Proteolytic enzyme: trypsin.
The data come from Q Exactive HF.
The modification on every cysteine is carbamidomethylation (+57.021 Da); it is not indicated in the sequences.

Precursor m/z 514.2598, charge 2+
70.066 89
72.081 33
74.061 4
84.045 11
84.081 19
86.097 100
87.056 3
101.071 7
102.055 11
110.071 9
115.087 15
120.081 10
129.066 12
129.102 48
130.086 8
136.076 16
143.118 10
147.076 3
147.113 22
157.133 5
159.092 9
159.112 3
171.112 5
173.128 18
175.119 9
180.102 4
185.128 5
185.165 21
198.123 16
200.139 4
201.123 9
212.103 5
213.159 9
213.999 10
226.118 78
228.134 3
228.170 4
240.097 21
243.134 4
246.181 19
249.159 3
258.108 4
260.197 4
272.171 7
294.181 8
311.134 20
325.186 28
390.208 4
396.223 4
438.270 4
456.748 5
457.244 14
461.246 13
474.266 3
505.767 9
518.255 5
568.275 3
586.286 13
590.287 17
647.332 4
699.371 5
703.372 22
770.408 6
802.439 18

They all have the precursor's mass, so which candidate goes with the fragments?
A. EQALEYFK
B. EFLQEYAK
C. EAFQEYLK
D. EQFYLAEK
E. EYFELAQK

EQALEYFK, candidate A.

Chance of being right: 99%
Ion assignments: imm. E-H2O = 84.045, imm. K-NH3 = 84.081, imm. L/I = 86.097, imm. Q = 101.071, a1 = 102.055, imm. F = 120.081, y1-H2O = 129.102, y1-NH3 = 130.086, imm. Y = 136.076, y1 = 147.113, b2-H2O = 240.097, b2 = 258.108, y2 = 294.181, b3-H2O = 311.134, y3 = 457.244, y4-H2O = 568.275, y4 = 586.286, y5 = 699.371, y6 = 770.408